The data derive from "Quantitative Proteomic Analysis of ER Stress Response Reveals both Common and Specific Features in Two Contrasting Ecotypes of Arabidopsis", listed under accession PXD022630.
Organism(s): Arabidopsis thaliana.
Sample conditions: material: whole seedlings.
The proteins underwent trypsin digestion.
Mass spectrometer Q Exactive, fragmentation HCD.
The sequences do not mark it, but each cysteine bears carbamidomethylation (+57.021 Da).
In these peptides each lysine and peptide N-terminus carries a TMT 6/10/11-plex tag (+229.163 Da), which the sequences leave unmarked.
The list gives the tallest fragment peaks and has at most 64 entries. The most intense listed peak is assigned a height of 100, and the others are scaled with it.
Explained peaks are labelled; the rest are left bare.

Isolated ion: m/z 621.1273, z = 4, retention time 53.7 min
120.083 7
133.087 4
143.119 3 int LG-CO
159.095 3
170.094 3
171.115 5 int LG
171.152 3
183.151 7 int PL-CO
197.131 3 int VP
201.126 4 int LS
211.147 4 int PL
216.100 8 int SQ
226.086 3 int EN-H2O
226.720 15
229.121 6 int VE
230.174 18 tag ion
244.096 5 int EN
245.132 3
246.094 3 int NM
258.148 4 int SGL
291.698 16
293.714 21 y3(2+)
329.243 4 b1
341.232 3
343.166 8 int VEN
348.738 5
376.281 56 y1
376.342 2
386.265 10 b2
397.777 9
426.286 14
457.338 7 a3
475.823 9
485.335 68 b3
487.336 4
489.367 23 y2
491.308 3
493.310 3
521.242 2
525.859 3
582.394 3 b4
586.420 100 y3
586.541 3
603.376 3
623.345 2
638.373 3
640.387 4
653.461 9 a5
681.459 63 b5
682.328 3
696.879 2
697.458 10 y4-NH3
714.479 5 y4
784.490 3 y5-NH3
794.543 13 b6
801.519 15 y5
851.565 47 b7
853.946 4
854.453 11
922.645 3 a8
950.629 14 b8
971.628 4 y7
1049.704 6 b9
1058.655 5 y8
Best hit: VGVPVLGVVENMSGLSQPLK
Reliability: 0.99
Modified residues: only the fixed ones
Precursor error: +14.4 ppm
Share of listed intensity explained: 80%
From protein: Cytosolic Fe-S cluster assembly factor NBP35 (NBP35, Q8H1Q2)
Residues: 223-242
Protein's organism: Arabidopsis thaliana
Observed mass: 2480.480 Da